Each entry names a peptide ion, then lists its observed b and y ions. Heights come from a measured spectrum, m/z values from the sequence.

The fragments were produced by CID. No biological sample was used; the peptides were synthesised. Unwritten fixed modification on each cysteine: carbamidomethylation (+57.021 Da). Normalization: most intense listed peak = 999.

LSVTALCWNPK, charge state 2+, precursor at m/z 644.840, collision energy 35
201.123 42 b2+
244.166 200 y2+
300.192 29 b3+
358.208 462 y3+
401.239 97 b4+
409.205 19 y6++
472.277 186 b5+
495.247 47 y8++
544.288 631 y4+
544.781 631 y9++
585.361 161 b6+
588.298 40 y10++
704.318 833 y5+
745.391 91 b7+
817.403 999 y6+
888.440 483 y7+
931.471 203 b8+
989.487 523 y8+
1045.514 288 b9+
1088.556 118 y9+
1142.566 15 b10+
1175.588 26 y10+

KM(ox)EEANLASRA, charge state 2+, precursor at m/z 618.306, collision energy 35
246.156 42 y2+
259.158 77 y5++
276.138 80 b2+
303.134 9 b5++
316.180 25 y6++
333.188 187 y3+
360.155 10 b6++
404.225 329 y4+
405.180 97 b3+
416.220 14 y8++
416.697 14 b7++
452.216 55 b8++
480.741 27 y9++
495.732 34 b9++
517.309 333 y5+
534.223 92 b4+
554.259 268 y10++
573.782 999 b10++
605.260 74 b5+
631.352 319 y6+
702.389 542 y7+
719.303 49 b6+
831.432 421 y8+
832.387 239 b7+
903.424 84 b8+
960.474 847 y9+
990.456 29 b9+
1107.510 759 y10+
1146.557 6 b10+

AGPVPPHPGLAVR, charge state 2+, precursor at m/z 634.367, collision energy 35
226.119 58 b3+
274.187 10 y2+
306.695 16 y6++
325.187 72 b4+
345.224 7 y3+
375.224 92 y7++
377.206 2 b8++
422.240 34 b5+
423.751 13 y8++
458.309 13 y4+
462.259 5 b10++
472.277 999 y9++
515.330 20 y5+
519.293 32 b6+
547.311 13 b12++
570.338 128 y11++
612.383 134 y6+
656.352 57 b7+
749.442 28 y7+
753.404 9 b8+
810.426 13 b9+
846.494 66 y8+
923.510 11 b10+
943.547 796 y9+
994.547 13 b11+
1042.616 18 y10+
1093.615 18 b12+
1139.668 6 y11+

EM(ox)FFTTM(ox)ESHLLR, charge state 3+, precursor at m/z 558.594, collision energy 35
175.119 12 y1+
201.147 7 y3++
269.677 14 y4++
277.085 21 b2+
288.203 22 y2+
313.193 18 y5++
401.287 23 y3+
424.154 11 b3+
451.232 88 y7++
501.755 323 y8++
538.346 30 y4+
552.279 569 y9++
571.222 5 b4+
625.814 728 y10++
637.247 27 b10++
672.270 5 b5+
699.348 999 y11++
750.331 3 b12++
754.421 18 y6+
772.865 5 y12++
773.317 9 b6+
901.456 26 y7+
920.353 2 b7+
1002.504 9 y8+
1049.396 1 b8+
1103.551 1 y9+
1136.427 1 b9+
1273.486 1 b10+

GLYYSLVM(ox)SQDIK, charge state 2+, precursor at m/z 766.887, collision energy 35
260.197 110 y2+
334.176 218 b3+
369.179 7 y6++
375.224 279 y3+
497.239 138 b4+
503.282 207 y4+
518.771 2 y9++
584.271 153 b5+
590.314 778 y5+
600.302 174 y10++
681.834 541 y11++
697.356 448 b6+
737.350 891 y6+
738.376 316 y12++
796.424 385 b7+
836.418 999 y7+
943.459 478 b8+
949.502 400 y8+
1030.491 191 b9+
1036.534 962 y9+
1158.550 360 b10+
1199.598 351 y10+
1273.577 220 b11+
1362.661 28 y11+
1386.661 580 b12+

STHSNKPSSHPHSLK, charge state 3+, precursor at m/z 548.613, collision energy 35
189.087 67 b2+
242.648 19 y4++
260.197 33 y2+
264.114 83 b5++
291.174 32 y5++
326.146 87 b3+
347.229 136 y3+
359.703 13 y6++
403.219 8 y7++
413.178 96 b4+
446.735 78 y8++
484.288 82 y4+
495.262 210 y9++
527.221 326 b5+
532.249 503 b10++
581.341 530 y5+
616.331 308 y11++
649.305 333 b12++
655.316 331 b6+
659.847 999 y12++
692.821 103 b13++
718.399 34 y6+
728.376 615 y13++
749.363 865 b14++
805.432 59 y7+
839.401 25 b8+
892.464 15 y8+
926.433 13 b9+
989.516 116 y9+
1063.492 12 b10+

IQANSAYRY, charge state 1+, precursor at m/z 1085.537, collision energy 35
313.187 22 b3+
338.182 28 y2+
427.230 61 b4+
501.246 52 y3+
514.262 32 b5+
572.283 162 y4+
585.299 95 b6+
659.315 159 y5+
748.362 77 b7+
773.358 100 y6+
844.395 187 y7+
904.464 999 b8+
972.453 54 y8+

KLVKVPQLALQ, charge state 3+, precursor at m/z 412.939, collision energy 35
147.076 176 y1+
171.131 1 b3++
235.178 1 b4++
242.186 13 b2+
260.160 50 y2+
331.198 5 y3+
333.239 6 b6++
341.255 48 b3+
397.268 40 b7++
444.282 15 y4+
448.782 1 y8++
453.810 33 b8++
469.350 8 b4+
489.329 309 b9++
498.316 8 y9++
545.871 999 b10++
554.858 188 y10++
568.418 32 b5+
572.340 2 y5+
665.471 1 b6+
669.393 2 y6+
768.461 1 y7+
793.529 1 b7+
896.556 1 y8+
906.614 1 b8+
977.651 1 b9+

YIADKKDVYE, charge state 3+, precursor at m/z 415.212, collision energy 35
148.060 88 y1+
277.155 177 b2+
296.160 2 b5++
311.124 25 y2+
327.161 4 y5++
348.192 10 b3+
360.208 7 b6++
391.208 265 y6++
410.192 1 y3+
448.722 14 y7++
463.219 47 b4+
467.256 22 b8++
484.240 999 y8++
525.219 1 y4+
540.782 202 y9++
548.787 214 b9++
591.314 1 b5+
653.314 5 y5+
719.409 1 b6+
781.409 2 y6+
834.436 2 b7+
896.436 1 y7+
933.504 5 b8+